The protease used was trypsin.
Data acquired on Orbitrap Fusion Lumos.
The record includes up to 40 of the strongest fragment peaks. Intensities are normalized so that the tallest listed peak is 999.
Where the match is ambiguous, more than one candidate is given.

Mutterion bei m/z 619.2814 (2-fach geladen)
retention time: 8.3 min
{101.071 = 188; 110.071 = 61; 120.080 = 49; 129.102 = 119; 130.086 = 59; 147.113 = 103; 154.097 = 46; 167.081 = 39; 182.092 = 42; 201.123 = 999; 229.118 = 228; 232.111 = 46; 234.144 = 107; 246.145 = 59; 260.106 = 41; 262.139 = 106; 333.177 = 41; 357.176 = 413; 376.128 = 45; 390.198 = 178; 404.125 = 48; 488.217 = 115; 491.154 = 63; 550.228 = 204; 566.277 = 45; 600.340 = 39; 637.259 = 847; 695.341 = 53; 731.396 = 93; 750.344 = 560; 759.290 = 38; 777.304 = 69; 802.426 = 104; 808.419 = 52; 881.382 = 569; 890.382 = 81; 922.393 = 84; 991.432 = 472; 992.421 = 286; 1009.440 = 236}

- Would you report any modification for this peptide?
  Yes, record carbamidomethylation on C7.

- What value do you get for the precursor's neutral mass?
  The neutral mass is 1236.548 Da, from (m/z − 1.00728) × 2.

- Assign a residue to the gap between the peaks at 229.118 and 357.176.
  The gap amounts to 128.058; the matching residue is glutamine (Q) at residue mass 128.059.

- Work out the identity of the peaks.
  y1 (147.113), y2 (262.139), y3 (333.177), y4 (390.198), y5 (550.228), y6 (637.259), y7 (750.344), y8 (881.382), y9 (1009.440), b2 (229.118), b3 (357.176), b4 (488.217), y1-H2O (129.102), y1-NH3 (130.086), y9-H2O (991.432), y9-NH3 (992.421), a2 (201.123), internal QM-CO (232.111), internal QM (260.106), internal SC[Carbamidomethyl]GA (376.128), internal C[Carbamidomethyl]GAD (404.125), immonium Q (101.071)

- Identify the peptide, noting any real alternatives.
  1. DIQMISC[Carbamidomethyl]GADK, probability 99%

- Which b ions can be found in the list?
  b2, b3 and b4.

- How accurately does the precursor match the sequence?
  The error is +0.3 ppm, given a calculated m/z of 619.2812.

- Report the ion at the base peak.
  It is a2 at m/z 201.123: the first 2 residues (DI), charge 1+, minus CO.

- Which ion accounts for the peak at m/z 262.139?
  It is y2 at m/z 262.139: the last 2 residues (DK), charge 1+.